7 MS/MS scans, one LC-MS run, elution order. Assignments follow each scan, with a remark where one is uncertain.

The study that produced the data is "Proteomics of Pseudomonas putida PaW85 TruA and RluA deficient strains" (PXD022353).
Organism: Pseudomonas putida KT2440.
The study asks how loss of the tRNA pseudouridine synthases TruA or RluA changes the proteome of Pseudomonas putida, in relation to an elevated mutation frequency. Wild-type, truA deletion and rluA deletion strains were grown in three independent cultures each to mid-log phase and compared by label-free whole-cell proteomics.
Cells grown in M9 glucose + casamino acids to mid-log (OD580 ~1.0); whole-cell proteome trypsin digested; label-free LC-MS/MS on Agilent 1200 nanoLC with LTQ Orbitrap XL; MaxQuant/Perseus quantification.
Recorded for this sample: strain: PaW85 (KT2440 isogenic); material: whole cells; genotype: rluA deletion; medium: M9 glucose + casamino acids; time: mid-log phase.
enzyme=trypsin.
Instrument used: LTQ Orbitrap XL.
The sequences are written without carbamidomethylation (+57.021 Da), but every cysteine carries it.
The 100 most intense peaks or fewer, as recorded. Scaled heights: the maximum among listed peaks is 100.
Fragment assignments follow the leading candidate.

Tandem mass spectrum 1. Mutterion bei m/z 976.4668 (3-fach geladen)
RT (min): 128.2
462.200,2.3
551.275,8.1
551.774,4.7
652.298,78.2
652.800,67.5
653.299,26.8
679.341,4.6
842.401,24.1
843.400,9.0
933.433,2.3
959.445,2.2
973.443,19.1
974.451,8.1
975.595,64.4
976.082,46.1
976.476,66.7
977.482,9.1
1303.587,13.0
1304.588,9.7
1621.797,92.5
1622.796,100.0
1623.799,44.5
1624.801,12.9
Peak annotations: y8+ = 959.45; y12+ = 1303.59; y12++ = 652.30; b17++ = 933.43; y12++ M+1 = 652.80; y12++ M+2 = 653.30; y12+ M+1 = 1304.59
Sequence: EHHYAVTVNWIGNTGEGTASYTAYQR picked at isotope +2 45%

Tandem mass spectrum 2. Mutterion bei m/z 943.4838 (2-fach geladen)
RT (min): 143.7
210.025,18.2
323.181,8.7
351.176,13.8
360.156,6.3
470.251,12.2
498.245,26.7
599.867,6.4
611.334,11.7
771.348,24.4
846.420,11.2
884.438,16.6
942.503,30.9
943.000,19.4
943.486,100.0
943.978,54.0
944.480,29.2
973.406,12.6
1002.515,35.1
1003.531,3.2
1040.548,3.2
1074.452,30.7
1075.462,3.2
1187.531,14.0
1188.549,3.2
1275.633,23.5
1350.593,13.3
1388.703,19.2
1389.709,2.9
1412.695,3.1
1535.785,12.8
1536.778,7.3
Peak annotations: y9+ = 846.42; y11+ = 1002.52; y13+ = 1275.63; y14+ = 1388.70; y15+ = 1535.79; b4+ = 351.18; b5+ = 498.25; b6+ = 611.33; b7+ = 771.35; b8+ = 884.44; b10+ = 1040.55; a4+ = 323.18; a5+ = 470.25; precursor++ = 943.49; y14+ M+1 = 1389.71; y15+ M+1 = 1536.78
Sequence: GVGHFLCIGVSAENAGAVK 60%; GVGHFLCIGVSADNAAAVK 30%
The evidence is split between these peptides.

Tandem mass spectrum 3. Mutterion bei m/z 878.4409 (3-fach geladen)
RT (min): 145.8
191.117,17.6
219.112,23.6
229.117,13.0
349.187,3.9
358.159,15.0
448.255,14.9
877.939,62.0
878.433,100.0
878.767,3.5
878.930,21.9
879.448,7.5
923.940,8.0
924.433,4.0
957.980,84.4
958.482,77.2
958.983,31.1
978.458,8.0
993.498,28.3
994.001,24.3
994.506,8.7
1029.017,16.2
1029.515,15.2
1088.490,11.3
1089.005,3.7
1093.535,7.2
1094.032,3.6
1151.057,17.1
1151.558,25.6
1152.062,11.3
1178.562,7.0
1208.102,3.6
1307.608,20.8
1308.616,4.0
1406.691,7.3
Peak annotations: y19++ = 957.98; y20++ = 993.50; y21++ = 1029.02; y22++ = 1093.54; y23++ = 1151.06; b2+ = 219.11; b20-H2O++ = 978.46; a2+ = 191.12; internal-LD = 229.12; internal-LDE = 358.16; y19++ M+1 = 958.48; y19++ M+2 = 958.98; y20++ M+1 = 994.00; y20++ M+2 = 994.51; y21++ M+1 = 1029.52; y22++ M+1 = 1094.03; y23++ M+1 = 1151.56; y23++ M+2 = 1152.06
Sequence: AFLDEAAPLAAGSHVDSTGYRIEGGK picked at isotope +1 50%; AFLDEAAPLAAGSHVDSTGYRIDAGK picked at isotope +1 5%
The evidence is split between these peptides.

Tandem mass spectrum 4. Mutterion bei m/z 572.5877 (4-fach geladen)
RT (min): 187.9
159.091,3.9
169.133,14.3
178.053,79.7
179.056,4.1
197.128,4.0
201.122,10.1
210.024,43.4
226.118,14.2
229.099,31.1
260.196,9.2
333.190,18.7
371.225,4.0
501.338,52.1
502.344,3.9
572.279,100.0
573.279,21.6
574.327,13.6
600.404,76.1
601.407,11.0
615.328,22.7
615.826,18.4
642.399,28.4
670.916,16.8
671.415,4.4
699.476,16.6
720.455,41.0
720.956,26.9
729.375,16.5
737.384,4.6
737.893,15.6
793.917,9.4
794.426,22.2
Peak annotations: y2+ = 260.20; y4+ = 501.34; y5+ = 600.40; y6+ = 699.48; y12++ = 670.92; y13++ = 720.46; b14++ = 737.38; b15++ = 793.92; y3-NH3+ = 371.23; b2-H2O+ = 226.12; internal-PV-CO = 169.13; internal-PV = 197.13; internal-SL = 201.12; y4+ M+1 = 502.34; y5+ M+1 = 601.41; y12++ M+1 = 671.42; y13++ M+1 = 720.96; b15++ M+1 = 794.43
Sequence: DKPVYGSVVLRDGSLVVLQLK picked at isotope +2 90%
Chemical formula: C104H177N27O30 | Intensity explained: 45% | Bonds covered: 7 of 20 | Organism: Pseudomonas putida

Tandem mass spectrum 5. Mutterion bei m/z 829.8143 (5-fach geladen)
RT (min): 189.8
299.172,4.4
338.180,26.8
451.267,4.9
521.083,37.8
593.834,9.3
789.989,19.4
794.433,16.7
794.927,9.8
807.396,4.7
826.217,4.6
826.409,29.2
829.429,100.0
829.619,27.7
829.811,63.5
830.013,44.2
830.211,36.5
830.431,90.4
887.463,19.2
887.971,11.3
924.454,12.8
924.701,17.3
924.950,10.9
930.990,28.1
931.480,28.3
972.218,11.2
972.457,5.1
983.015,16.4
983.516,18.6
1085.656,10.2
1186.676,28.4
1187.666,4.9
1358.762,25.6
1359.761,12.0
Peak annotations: y11+ = 1186.68; y11++ = 593.83; y15++ = 794.43; y16++ = 887.46; y17++ = 930.99; b3+ = 338.18; b4+ = 451.27; precursor-NH3^5 = 826.22; precursor^5 = 829.62; y16++ M+1 = 887.97
Sequence: ISHLGYSFIHGTFKDFDGNFSWDSAKPEASKISVDLK picked at isotope +1 55%

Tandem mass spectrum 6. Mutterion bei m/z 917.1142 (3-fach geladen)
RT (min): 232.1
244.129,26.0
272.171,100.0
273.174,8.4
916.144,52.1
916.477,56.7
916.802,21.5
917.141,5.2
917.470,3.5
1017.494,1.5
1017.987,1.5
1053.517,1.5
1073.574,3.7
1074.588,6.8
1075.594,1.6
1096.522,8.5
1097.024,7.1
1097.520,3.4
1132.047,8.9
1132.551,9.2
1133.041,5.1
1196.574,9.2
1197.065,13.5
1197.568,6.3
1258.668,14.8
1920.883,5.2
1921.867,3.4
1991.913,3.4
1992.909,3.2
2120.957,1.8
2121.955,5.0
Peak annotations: y2+ = 272.17; y18++ = 1017.49; y20++ = 1096.52; y21++ = 1132.05; y22++ = 1196.57; b3+ = 244.13; y2+ M+1 = 273.17; y18++ M+1 = 1017.99; y20++ M+1 = 1097.02; y20++ M+2 = 1097.52; y21++ M+1 = 1132.55
Sequence: TAAIEASADALDMTFAPMVDIARDPR picked at isotope +1 60%

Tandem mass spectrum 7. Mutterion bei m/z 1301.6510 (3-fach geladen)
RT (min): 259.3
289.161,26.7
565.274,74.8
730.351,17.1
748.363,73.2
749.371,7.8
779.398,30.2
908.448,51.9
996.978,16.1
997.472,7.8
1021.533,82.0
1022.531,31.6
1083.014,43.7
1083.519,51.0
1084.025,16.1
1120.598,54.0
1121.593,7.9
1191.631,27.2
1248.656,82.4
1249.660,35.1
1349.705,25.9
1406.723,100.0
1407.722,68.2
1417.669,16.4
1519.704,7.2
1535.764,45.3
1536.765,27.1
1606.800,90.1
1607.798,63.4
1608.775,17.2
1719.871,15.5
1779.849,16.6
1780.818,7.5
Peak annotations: y2+ = 289.16; y4+ = 565.27; y6+ = 779.40; y7+ = 908.45; y8+ = 1021.53; y9+ = 1120.60; y10+ = 1191.63; y11+ = 1248.66; y12+ = 1349.71; y13+ = 1406.72; y14+ = 1535.76; y15+ = 1606.80; y16+ = 1719.87; b7+ = 748.36; b7-H2O+ = 730.35; b7+ M+1 = 749.37; y8+ M+1 = 1022.53; y9+ M+1 = 1121.59; y11+ M+1 = 1249.66; y13+ M+1 = 1407.72; y14+ M+1 = 1536.77; y15+ M+1 = 1607.80
Sequence: TAPYPAFPTDM(+15.99)QAQFISLNAIAEGTGAVIETIFENR picked at isotope +3 85%
Chemical formula: C175H267N43O56S | Intensity explained: 84% | Bonds covered: 14 of 35 | Organism: Pseudomonas putida